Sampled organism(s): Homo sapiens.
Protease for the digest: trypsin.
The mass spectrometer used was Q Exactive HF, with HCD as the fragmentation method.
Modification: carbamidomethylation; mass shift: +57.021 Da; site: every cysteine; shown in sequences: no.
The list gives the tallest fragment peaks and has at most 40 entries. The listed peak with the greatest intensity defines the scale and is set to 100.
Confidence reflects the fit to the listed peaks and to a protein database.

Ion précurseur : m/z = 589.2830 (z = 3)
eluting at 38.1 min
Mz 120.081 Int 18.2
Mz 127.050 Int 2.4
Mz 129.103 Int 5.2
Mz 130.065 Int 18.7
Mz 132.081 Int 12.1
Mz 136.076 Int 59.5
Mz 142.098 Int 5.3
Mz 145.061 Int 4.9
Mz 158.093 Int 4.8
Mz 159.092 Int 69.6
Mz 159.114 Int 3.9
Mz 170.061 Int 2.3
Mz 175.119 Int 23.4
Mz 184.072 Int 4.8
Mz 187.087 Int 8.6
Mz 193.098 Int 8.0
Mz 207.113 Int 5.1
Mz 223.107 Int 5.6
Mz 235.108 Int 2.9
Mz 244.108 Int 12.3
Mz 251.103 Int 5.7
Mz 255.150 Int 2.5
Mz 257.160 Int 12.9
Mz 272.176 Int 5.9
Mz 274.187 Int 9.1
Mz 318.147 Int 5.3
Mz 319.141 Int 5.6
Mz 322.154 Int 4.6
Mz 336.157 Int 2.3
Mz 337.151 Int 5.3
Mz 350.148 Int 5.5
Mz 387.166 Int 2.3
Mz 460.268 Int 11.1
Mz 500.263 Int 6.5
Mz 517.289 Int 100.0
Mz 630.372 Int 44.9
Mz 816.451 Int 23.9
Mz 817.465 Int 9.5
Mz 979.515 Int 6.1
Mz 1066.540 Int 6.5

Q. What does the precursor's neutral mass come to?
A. In daltons, 1764.827, from (m/z − 1.00728) × 3.

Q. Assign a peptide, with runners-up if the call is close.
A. GSGYSFTSYWIGWVR
Chance of being right: 99%

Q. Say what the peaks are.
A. Imm-F at 120.081, b2-H2O at 127.050, Imm-Y at 136.076, b2 at 145.061, y1-NH3 at 158.093, Imm-W at 159.092, y1 at 175.119, b3-H2O at 184.072, int(SF-CO) at 207.113, int(YS-CO) at 223.107, int(SF) at 235.108, int(GW) at 244.108, int(YS) at 251.103, y2-NH3 at 257.160, y2 at 274.187, int(SFT-H2O) at 318.147, int(YW-CO) at 322.154, int(SFT) at 336.157, int(YW) at 350.148, y3 at 460.268, y4-NH3 at 500.263, y4 at 517.289, y5 at 630.372, y6 at 816.451, y7 at 979.515, y8 at 1066.540

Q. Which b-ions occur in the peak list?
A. b2.